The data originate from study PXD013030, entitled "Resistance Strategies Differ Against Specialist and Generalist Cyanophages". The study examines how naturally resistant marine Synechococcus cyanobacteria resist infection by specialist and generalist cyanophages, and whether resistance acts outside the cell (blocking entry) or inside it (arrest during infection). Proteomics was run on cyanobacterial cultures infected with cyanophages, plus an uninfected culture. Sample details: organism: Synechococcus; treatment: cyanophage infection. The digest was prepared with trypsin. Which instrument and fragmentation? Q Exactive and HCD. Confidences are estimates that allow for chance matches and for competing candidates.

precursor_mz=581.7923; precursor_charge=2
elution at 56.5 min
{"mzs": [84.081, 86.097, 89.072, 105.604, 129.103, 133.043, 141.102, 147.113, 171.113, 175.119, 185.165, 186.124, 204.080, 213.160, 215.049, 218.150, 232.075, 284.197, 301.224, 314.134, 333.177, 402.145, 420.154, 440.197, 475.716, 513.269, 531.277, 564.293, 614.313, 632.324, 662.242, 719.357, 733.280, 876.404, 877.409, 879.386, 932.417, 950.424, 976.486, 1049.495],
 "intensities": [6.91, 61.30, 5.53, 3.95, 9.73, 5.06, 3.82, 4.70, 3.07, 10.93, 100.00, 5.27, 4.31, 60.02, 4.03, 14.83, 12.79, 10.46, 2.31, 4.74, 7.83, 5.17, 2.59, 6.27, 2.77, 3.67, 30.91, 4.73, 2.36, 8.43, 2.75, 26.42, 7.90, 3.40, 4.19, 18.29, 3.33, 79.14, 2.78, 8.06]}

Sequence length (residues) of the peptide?
Peptide length = 11 residues.

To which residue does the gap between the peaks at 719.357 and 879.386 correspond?
The difference is 160.029, which corresponds to cysteine (C) with carbamidomethylation, residue mass 160.031.

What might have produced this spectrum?
IVAC[+57.0215]STPTN[+0.9840]AK, 0.99

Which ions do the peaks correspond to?
84.081  imm K-NH3
86.097  imm L/I
129.103  y(1)-H2O
133.043  imm C(cam)
147.113  y(1)
171.113  int. VA
185.165  a(2)
204.080  int. AC[+57.0215]-CO
213.160  b(2)
218.150  y(2)
232.075  int. AC[+57.0215]
284.197  b(3)
314.134  int. PTN[+0.9840]
333.177  y(3)
420.154  int. AC[+57.0215]ST
440.197  y(8) 2+
475.716  y(9) 2+
513.269  y(5)-H2O
531.277  y(5)
614.313  y(6)-H2O
632.324  y(6)
719.357  y(7)
879.386  y(8)
932.417  y(9)-H2O
950.424  y(9)
1049.495  y(10)

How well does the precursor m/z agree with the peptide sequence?
A theoretical m/z of 581.7923 puts the error at +0.1 ppm.

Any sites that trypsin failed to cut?
There are none.

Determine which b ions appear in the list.
b2 and b3.

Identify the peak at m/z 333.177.
At m/z 333.177 the ion is y(3), which denotes the last 3 residues (NAK), charge 1+.